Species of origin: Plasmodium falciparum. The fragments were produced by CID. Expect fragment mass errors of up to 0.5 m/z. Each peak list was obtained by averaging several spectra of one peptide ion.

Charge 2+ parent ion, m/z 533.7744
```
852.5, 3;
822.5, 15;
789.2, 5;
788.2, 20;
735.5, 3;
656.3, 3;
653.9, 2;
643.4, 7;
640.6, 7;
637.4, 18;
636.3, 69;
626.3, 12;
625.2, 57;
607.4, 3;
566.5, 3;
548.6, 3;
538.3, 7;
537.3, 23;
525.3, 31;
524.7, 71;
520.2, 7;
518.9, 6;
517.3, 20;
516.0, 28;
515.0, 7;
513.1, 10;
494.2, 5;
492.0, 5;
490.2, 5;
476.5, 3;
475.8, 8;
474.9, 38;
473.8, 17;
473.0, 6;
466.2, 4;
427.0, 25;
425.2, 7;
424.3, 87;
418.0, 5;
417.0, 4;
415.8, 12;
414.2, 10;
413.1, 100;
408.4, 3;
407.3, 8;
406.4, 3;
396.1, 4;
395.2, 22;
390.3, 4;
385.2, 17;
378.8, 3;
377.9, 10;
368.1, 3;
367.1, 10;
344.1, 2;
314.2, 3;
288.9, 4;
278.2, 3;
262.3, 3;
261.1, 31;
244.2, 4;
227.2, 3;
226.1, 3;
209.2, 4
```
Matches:
- EDSVVLYNK: near certain, 99%
Matched intensity: 56% | Cleavages seen: 6 of 8 | Order taken from the database: E1-D2, N8-K9
Assignments: b(4)-H2O 413.1, y(3) 424.3, prec-H2O(2+) 524.7, y(5) 636.3, b(6)-H2O 625.2, y(2) 261.1, y(4) 537.3, y(5) 13C 637.4, y(7) 822.5, b(6)-H2O 13C 626.3, b(4)-H2O 13C 414.2, b(6) 643.4, y(3) 13C 425.2, y(4) 13C 538.3, y(2)-NH3 244.2, y(6) 735.5, b(3)-H2O 314.2